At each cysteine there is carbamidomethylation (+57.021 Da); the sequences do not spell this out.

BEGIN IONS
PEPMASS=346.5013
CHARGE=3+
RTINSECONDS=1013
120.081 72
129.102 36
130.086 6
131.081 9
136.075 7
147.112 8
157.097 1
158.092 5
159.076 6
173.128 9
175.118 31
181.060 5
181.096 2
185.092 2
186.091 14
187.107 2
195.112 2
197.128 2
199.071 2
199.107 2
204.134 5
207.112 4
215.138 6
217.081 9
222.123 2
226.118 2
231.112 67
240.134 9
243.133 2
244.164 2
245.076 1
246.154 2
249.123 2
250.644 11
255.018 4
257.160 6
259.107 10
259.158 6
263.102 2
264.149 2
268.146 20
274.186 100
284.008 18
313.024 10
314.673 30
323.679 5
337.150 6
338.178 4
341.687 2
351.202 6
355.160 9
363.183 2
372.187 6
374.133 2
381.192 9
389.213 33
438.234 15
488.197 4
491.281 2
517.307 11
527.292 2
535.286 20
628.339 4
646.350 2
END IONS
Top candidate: EFDEKDVR (confidence 0.99)
Modifications: none; Elemental formula: C44H68N12O17; Monoisotopic mass: 1036.4825 Da; Precursor mass error: -0.5 ppm; Matched intensity: 52%
Fragment ions: 175.118 = y(1), 274.186 = y(2), 389.213 = y(3), 195.112 = y(3)(2+), 517.307 = y(4), 259.158 = y(4)(2+), 646.350 = y(5), 323.679 = y(5)(2+), 381.192 = y(6)(2+), 158.092 = y(1)-NH3, 257.160 = y(2)-NH3, 372.187 = y(3)-NH3, 250.644 = y(4)-NH3(2+), 628.339 = y(5)-H2O, 314.673 = y(5)-H2O(2+), 259.107 = b(2)-H2O, 374.133 = b(3)-H2O, 249.123 = a(2), 217.081 = internal DE-CO, 245.076 = internal DE, 263.102 = internal FD, 488.197 = internal DEKD, 120.081 = imm(F)

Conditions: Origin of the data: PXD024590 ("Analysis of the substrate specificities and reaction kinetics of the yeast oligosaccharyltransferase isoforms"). This one is from Saccharomyces cerevisiae. Conditions of this sample: strain: BY4742 derivative; material: purified oligosaccharyltransferase complex; genotype: OST3 complex only (ost6 deletion, OST3 overexpression, OST4-1D4 tag); extract: tryptic peptides, EndoH deglycosylated. Cleavage enzyme: trypsin. The instrument was Q Exactive, and the fragmentation method was HCD.